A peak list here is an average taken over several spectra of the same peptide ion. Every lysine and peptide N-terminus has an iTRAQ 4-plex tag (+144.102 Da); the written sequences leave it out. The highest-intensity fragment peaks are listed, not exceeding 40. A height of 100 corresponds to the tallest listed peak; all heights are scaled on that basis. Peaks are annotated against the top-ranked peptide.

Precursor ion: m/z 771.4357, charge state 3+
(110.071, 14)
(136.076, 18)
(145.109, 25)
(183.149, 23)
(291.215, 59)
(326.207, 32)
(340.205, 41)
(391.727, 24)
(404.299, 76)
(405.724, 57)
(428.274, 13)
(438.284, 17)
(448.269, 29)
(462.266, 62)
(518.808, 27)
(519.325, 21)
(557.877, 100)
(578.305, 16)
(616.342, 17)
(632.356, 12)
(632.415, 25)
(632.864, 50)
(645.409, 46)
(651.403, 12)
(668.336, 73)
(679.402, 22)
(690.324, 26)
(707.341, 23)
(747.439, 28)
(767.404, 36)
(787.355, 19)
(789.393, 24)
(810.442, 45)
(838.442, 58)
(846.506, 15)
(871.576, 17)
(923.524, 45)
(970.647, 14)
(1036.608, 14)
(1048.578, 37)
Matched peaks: 668.336 y6, 767.404 y7, 838.442 y8, 1048.578 y10, 679.402 b3, 340.205 b3²⁺, 810.442 b4, 405.724 b4²⁺, 923.524 b5, 462.266 b5²⁺, 1036.608 b6, 518.808 b6²⁺, 632.864 b8²⁺, 651.403 a3, 136.076 imm. Y, 145.109 whole tag
Hits:
* DKFMLIIDPIAVGATTYR	probable
Modifications: only the fixed ones
Theoretical neutral mass: 2311.2854 Da

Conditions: The biological source of the sample is Plasmodium falciparum. Dissociation method: HCD.